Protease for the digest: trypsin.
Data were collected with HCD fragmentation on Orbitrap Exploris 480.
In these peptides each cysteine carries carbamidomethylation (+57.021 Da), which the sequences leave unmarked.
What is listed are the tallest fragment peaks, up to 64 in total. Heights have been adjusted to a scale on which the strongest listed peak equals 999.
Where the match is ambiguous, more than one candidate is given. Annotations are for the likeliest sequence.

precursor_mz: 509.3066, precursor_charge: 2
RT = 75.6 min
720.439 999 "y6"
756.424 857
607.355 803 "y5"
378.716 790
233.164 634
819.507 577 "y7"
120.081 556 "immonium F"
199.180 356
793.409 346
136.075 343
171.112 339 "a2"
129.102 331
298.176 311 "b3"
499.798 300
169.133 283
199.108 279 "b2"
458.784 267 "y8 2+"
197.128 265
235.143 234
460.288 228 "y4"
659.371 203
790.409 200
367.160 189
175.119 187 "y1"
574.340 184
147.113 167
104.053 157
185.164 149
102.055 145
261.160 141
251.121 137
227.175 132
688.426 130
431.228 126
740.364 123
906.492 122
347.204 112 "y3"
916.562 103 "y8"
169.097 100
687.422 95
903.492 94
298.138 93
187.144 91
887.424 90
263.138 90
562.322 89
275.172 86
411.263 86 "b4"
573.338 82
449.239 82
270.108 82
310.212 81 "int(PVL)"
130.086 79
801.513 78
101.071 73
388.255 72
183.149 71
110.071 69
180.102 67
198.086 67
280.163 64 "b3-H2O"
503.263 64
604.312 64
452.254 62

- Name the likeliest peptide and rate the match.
  TPVLFLTAR [99%]
Likely co-fragmented peptide: IFPGDVLGAK, charge 2, m/z 508.79; its peaks: y1 147.113, b2 261.160, y3 275.172, y4 388.255, y7 659.371, y8 756.424, y9 903.492